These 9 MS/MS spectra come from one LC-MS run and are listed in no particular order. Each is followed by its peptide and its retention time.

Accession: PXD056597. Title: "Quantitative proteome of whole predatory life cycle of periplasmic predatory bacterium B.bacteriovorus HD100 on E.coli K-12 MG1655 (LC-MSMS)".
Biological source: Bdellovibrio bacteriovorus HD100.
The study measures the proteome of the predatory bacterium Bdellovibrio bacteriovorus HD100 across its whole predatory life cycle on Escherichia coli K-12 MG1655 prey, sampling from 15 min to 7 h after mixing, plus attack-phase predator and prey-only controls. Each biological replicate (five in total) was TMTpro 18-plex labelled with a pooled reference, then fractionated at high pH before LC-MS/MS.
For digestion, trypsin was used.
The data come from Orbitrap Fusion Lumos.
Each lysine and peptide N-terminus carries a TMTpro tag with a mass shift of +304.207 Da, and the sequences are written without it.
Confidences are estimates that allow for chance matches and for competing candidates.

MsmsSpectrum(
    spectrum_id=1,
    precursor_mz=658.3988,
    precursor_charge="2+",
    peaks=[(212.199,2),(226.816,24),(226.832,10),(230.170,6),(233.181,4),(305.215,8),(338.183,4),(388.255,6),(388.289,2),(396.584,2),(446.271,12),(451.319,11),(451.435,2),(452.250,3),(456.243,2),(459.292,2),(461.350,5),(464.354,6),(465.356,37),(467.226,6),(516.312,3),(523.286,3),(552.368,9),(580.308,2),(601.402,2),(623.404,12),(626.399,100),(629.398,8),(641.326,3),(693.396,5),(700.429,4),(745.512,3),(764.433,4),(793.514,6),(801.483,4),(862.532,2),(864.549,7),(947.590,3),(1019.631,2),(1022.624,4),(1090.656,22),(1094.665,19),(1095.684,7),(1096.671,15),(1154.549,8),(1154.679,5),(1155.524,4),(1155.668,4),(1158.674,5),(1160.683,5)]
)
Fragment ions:
y1: 451.319
y2: 552.368
y3: 623.404
y5: 793.514
y6: 864.549
b1: 452.250
b2: 523.286
b3: 580.308
b4: 693.396
b5: 764.433
y5-H2O^2: 388.255
b2-CH4SO: 459.292
b3-CH4SO: 516.312
b4-CH4SO: 629.398
b5-CH4SO: 700.429
b6-CH4SO: 801.483
precursor-CH4SO^2: 626.399
tag ion: 305.215
ID: M[Oxidation]AGIATK
Confidence in the match: 99%
Alternative assignments: none found
Elution time: 43.4 minutes

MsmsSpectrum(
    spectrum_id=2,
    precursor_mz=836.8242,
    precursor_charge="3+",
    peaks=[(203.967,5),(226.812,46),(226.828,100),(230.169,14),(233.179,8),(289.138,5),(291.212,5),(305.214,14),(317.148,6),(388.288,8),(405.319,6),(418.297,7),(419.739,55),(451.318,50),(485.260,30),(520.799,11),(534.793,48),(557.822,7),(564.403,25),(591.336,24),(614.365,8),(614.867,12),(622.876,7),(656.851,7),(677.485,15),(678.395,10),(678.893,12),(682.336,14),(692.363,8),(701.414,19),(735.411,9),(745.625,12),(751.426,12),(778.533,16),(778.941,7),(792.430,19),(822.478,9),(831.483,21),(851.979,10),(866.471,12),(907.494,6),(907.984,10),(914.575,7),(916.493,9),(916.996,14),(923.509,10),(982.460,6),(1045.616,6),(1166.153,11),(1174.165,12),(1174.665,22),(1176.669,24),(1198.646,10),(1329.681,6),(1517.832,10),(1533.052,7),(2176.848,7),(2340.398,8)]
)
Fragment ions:
y1: 451.318
y2: 564.403
y3: 677.485
y4: 778.533
b3: 682.336
b4^2: 557.822
b5^2: 614.365
b6^2: 678.395
b7^2: 735.411
b8^2: 792.430
b10^2: 916.493
b10-H2O^2: 907.494
b10-NH3^2: 907.984
tag ion: 305.214
b6^2 M+1: 678.893
b10^2 M+1: 916.996
ID: DFDKLQNNFTIIK
Confidence in the match: 99%
Alternative assignments: none found
Further peaks fit a co-eluting peptide: IPADHMVLMAGFTAGNEK/3 at m/z 837.45, with b4 701.414, y4 751.426, y6 923.509, y10 1329.681
Elution time: 80.0 minutes

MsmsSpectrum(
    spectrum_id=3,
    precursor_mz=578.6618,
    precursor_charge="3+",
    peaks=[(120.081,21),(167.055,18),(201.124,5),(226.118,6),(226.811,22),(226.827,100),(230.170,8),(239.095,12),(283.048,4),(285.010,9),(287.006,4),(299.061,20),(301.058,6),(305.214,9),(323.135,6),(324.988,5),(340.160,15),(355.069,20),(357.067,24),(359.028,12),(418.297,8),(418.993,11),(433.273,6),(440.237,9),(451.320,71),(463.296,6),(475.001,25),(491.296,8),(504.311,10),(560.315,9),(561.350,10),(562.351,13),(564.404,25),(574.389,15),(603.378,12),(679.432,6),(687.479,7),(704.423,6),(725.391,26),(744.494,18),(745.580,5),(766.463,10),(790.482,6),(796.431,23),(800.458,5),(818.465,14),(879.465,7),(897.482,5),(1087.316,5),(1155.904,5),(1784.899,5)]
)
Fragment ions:
y1: 451.320
y2: 564.404
y3: 679.432
y4: 766.463
b1: 491.296
b3: 725.391
b4: 796.431
b5: 897.482
b2-H2O: 560.315
b5-H2O: 879.465
a1: 463.296
Imm-F: 120.081
tag ion: 305.214
ID: WSFATASDIK
Confidence in the match: 99%
Alternative assignments: none found
Elution time: 76.8 minutes

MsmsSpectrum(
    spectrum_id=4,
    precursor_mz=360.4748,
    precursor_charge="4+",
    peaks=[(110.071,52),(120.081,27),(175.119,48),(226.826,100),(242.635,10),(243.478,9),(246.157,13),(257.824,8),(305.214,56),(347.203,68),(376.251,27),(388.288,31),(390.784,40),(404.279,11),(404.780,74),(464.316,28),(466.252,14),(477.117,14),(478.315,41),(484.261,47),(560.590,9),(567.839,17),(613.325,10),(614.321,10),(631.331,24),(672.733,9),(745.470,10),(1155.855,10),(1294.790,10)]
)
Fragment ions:
y1: 175.119
y2: 246.157
y3: 347.203
y4: 484.261
y4^2: 242.635
y5: 631.331
b1: 376.251
b2^2: 404.780
b3^2: 478.315
y4-H2O: 466.252
y5-H2O: 613.325
Imm-H: 110.071
Imm-F: 120.081
tag ion: 305.214
ID: AKFHTAR
Confidence in the match: 99%
Alternative assignments: none found
Elution time: 33.0 minutes

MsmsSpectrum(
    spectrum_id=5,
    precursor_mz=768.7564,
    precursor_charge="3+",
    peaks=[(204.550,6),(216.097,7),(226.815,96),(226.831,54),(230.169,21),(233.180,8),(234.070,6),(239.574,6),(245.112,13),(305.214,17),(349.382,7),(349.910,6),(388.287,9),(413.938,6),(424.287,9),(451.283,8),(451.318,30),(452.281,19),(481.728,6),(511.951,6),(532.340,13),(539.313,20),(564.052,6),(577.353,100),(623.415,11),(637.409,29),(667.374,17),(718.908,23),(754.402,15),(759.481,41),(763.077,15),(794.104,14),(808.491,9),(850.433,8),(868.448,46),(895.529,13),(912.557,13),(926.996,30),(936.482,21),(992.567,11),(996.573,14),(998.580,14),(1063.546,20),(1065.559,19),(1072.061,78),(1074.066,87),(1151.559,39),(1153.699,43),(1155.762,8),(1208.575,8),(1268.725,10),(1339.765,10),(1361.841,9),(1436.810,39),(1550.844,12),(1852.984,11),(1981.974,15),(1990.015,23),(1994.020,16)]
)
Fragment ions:
y1: 451.318
y5: 912.557
y8: 1153.699
y8^2: 577.353
y9: 1268.725
y10: 1339.765
y11: 1436.810
y11^2: 718.908
y12: 1550.844
y15: 1852.984
y15^2: 926.996
b1: 452.281
b2: 539.313
b3: 667.374
b4: 754.402
b5: 868.448
b8: 1151.559
b9: 1208.575
y4-NH3: 808.491
y5-NH3: 895.529
b5-H2O: 850.433
a1: 424.287
precursor-NH3^3: 763.077
int(SQ): 216.097
tag ion: 305.214
ID: FSQSNPADGALSAFRK
Confidence in the match: 99%
Alternative assignments: none found
Elution time: 70.0 minutes

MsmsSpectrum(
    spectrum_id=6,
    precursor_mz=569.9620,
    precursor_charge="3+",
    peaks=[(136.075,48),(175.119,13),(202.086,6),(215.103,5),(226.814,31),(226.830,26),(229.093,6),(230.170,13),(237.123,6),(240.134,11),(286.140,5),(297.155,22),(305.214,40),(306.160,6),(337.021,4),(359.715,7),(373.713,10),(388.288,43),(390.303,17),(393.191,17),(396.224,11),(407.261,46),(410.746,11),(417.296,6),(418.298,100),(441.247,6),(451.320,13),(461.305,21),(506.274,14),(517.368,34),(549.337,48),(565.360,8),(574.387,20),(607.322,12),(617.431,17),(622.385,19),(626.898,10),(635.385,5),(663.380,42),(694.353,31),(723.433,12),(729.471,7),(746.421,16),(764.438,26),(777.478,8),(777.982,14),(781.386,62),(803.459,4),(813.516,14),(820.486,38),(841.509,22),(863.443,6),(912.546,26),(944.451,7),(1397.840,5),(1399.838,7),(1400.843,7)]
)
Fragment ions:
y1: 175.119
y2: 306.160
y3: 393.191
y4: 506.274
y5: 607.322
y6: 694.353
y7: 781.386
y8: 944.451
b1: 418.298
b2: 549.337
b3: 663.380
b4-H2O: 746.421
a1: 390.303
a3: 635.385
Imm-Y: 136.075
tag ion: 305.214
ID: LMNTYSSTLSMR
Confidence in the match: 99%
Alternative assignments: none found
Elution time: 69.2 minutes

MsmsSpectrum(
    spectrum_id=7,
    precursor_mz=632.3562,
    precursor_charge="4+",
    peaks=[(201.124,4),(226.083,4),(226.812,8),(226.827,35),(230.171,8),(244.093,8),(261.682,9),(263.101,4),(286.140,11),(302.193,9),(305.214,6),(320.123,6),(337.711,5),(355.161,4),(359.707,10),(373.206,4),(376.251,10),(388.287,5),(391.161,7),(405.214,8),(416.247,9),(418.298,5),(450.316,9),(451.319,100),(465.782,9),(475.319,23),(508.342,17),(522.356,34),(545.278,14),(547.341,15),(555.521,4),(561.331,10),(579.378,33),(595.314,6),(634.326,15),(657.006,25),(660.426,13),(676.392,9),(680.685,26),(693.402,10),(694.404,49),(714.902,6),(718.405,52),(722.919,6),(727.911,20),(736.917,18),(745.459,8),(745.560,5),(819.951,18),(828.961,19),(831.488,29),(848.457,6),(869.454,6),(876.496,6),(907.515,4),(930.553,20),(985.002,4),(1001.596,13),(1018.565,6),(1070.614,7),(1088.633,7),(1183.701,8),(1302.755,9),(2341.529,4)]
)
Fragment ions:
y1: 451.319
y2: 522.356
y2^2: 261.682
y3: 579.378
y14^2: 848.457
b1: 376.251
b2: 475.319
b4: 718.405
b5: 831.488
b6: 930.553
b7: 1001.596
b8: 1088.633
y4-NH3: 676.392
b8-H2O: 1070.614
b9-H2O: 1183.701
int(SL): 201.124
int(QD): 244.093
int(TSP): 286.140
tag ion: 305.214
ID: AVQDLVASLM[Oxidation]TSPSINGAK
Confidence in the match: 99%
Alternative assignments: none found
Elution time: 81.2 minutes

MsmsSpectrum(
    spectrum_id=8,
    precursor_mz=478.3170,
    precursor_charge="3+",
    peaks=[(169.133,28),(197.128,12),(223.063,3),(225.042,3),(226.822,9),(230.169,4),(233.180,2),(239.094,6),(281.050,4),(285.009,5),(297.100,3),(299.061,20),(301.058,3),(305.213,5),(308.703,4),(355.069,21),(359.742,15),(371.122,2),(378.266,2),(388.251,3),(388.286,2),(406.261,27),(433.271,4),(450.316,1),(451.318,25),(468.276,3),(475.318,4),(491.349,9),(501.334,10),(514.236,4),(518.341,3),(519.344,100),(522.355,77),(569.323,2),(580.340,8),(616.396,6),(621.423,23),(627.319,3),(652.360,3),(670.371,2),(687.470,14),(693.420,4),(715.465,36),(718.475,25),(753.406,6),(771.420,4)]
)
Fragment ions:
y1: 451.318
y2: 522.355
y3: 621.423
y4: 718.475
y4^2: 359.742
b1: 406.261
b2: 519.344
b3: 616.396
b4: 715.465
b2-H2O: 501.334
a1: 378.266
a2: 491.349
a4: 687.470
int(PV-CO): 169.133
int(PV): 197.128
tag ion: 305.213
ID: TIPVPVAK
Confidence in the match: 99%
Alternative assignments: none found
Elution time: 66.4 minutes

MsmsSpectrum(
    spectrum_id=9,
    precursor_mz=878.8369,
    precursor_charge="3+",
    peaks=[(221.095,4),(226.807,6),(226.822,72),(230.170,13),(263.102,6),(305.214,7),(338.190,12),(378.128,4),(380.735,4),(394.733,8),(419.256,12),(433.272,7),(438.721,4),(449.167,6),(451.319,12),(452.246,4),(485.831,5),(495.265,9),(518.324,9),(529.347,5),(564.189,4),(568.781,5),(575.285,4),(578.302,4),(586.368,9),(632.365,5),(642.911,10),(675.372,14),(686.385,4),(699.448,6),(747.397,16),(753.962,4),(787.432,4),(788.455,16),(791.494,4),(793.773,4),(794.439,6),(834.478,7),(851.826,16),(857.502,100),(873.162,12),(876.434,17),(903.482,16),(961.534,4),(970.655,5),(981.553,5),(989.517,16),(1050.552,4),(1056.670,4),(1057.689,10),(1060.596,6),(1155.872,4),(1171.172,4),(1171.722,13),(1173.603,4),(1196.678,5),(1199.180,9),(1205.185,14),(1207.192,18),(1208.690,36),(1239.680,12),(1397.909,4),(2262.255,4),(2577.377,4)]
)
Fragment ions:
y1: 451.319
y3: 970.655
y3^2: 485.831
y4: 1057.689
y4^2: 529.347
y5: 1171.722
y5^2: 586.368
y6^2: 642.911
y7: 1397.909
y7^2: 699.448
b1: 419.256
b2: 518.324
b3: 632.365
b4: 747.397
b5: 876.434
b6: 989.517
b8-CH4SO: 1173.603
precursor-CH4SO^3: 857.502
precursor-NH3^3: 873.162
tag ion: 305.214
ID: NVNDELM[Oxidation]TLLNSSKK
Confidence in the match: 99%
Alternative assignments: none found
Elution time: 80.7 minutes